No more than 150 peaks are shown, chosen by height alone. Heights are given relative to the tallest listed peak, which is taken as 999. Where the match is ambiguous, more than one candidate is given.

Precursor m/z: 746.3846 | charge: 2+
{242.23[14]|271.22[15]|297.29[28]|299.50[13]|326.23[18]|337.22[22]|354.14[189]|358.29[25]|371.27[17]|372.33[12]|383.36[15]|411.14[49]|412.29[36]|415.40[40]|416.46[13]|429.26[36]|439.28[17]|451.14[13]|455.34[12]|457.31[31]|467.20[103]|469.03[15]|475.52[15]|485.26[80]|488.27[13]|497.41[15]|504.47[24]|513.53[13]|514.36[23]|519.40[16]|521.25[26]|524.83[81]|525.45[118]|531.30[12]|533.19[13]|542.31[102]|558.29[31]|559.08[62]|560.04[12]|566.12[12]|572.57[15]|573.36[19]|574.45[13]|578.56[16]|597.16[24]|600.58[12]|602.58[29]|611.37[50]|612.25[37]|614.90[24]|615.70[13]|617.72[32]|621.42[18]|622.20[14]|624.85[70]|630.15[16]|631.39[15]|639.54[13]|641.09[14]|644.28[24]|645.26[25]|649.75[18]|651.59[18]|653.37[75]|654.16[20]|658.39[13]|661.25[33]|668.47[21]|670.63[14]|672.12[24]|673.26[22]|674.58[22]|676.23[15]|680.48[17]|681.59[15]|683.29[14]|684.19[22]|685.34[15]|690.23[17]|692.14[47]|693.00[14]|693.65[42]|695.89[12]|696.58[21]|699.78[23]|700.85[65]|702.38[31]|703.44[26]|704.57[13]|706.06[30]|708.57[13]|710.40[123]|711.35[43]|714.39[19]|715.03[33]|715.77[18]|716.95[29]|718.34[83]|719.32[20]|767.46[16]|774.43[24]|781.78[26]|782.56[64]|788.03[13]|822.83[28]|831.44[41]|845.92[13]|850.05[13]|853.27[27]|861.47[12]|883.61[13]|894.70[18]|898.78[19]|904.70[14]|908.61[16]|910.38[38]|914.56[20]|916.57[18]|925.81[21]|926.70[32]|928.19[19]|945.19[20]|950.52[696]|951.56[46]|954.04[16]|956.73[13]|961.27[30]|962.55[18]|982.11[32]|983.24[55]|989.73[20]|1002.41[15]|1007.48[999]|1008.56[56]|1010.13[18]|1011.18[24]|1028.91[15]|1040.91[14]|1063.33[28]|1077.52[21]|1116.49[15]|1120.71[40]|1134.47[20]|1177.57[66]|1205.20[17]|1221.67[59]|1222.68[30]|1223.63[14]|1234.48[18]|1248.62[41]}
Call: SVAGGLPGAGFYGPKN, confident, 98%
Modified residues: none; Molecular formula: C68H102N18O20; Theoretical neutral mass: 1490.7518 Da; Mass error: +1.9 ppm; Matched intensity: 32%; Backbone bonds with an ion: 7 of 15; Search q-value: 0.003; Protein match: Ryanodine receptor 2 (Ryr2, E9Q401); Peptide ends: one end was not made by the enzyme; Residues the ladder does not order: S1-V2, A3-G4, G5-L6, G8-A9, G10-Y12, P14-N16
Ions assigned: b5-H2O = 354.14; y3 = 358.29; a6 = 457.31; b6-H2O = 467.20; b6 = 485.26; a8 = 611.37; y14²⁺ = 653.37; b9 = 710.40; b9 13C = 711.35; y9 = 910.38; y10 = 1007.48; y10 13C = 1008.56; b12 = 1077.52; b13 = 1134.47; y12 = 1177.57

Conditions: Organism(s): Mus musculus. Protease used: trypsin. Fragmentation was carried out by CID, with LTQ Orbitrap Discovery as the instrument. MS2 resolution: low (0.5 m/z tolerance).